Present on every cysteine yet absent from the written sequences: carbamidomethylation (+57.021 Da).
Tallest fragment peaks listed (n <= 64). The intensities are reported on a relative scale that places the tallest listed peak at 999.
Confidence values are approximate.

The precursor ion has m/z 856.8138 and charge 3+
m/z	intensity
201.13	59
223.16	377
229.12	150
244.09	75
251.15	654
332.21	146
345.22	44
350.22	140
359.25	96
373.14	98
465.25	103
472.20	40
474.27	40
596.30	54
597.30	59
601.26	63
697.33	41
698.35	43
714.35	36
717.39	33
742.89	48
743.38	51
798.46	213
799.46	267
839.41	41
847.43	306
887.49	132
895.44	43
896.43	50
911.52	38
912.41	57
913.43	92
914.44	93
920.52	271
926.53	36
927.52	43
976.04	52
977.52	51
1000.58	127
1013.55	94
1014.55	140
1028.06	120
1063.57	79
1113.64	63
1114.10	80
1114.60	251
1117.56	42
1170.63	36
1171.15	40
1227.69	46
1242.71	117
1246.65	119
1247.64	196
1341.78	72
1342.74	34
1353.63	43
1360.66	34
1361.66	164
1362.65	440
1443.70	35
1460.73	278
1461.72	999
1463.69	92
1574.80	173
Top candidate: VEITASQPTSTIILHSHHLQISR
Posterior probability: 90%
Formula: C112H186N34O35 | Error: +14.6 ppm | Matched intensity: 15% | From protein: Endoplasmic reticulum aminopeptidase 1 (ERAP1, Q9NZ08) | Residues: 82-104 | Observed mass: 2567.420 Da | Stretches of unproven order: V1-E2, S6-Q7, P8-I13, S16-R23
Peaks accounted for:
201.13	59	a2
223.16	377	none
229.12	150	b2
244.09	75	none
251.15	654	none
332.21	146	none
345.22	44	none
350.22	140	none
359.25	96	none
373.14	98	none
465.25	103	none
472.20	40	none
474.27	40	none
596.30	54	none
597.30	59	none
601.26	63	none
697.33	41	none
698.35	43	none
714.35	36	none
717.39	33	none
742.89	48	none
743.38	51	none
798.46	213	none
799.46	267	none
839.41	41	none
847.43	306	none
887.49	132	none
895.44	43	none
896.43	50	none
911.52	38	y16-H2O^2
912.41	57	none
913.43	92	none
914.44	93	none
920.52	271	y16^2
926.53	36	none
927.52	43	none
976.04	52	y17-NH3^2
977.52	51	y8
1000.58	127	none
1013.55	94	none
1014.55	140	none
1028.06	120	y18^2
1063.57	79	y19^2
1113.64	63	none
1114.10	80	y20^2
1114.60	251	y9
1117.56	42	none
1170.63	36	y21^2
1171.15	40	none
1227.69	46	y10
1242.71	117	none
1246.65	119	none
1247.64	196	none
1341.78	72	none
1342.74	34	none
1353.63	43	none
1360.66	34	none
1361.66	164	none
1362.65	440	none
1443.70	35	none
1460.73	278	none
1461.72	999	none
1463.69	92	none
1574.80	173	none

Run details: The sample analysed here came from Homo sapiens. Sample conditions: strain: HK-2; material: cells. Protease: trypsin. The spectra come from Q Exactive, and fragmentation was by HCD.